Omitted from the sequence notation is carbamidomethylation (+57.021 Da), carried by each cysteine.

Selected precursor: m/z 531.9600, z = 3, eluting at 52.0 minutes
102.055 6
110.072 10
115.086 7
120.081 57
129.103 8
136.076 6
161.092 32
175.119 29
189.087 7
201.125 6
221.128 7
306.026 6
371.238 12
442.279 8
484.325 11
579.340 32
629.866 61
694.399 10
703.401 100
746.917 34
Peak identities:
y1+: 175.119
y3+: 371.238
y4+: 484.325
y9++: 579.340
y10++: 629.866
y11++: 703.401
y12++: 746.917
b2+: 189.087
y11-H2O++: 694.399
a2+: 161.092
imm E: 102.055
imm F: 120.081
Match: TSFTFLRQELPVR
How sure: 90%
Modified residues: none
Elemental formula: C73H116N20O20
Calculated mass: 1592.8675 Da
Explained intensity: 87%
Bonds covered: 7 of 12
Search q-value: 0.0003
Neutral mass: 1592.858 Da

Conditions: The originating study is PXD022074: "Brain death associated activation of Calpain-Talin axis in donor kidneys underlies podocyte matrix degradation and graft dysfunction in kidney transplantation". The sample under study is from Homo sapiens. Experimental condition: run type: fraction series; material: kidney cortex biopsy, pooled; fraction: gel slice 15. The protein sample was treated with trypsin for digestion. Acquired on Q Exactive HF.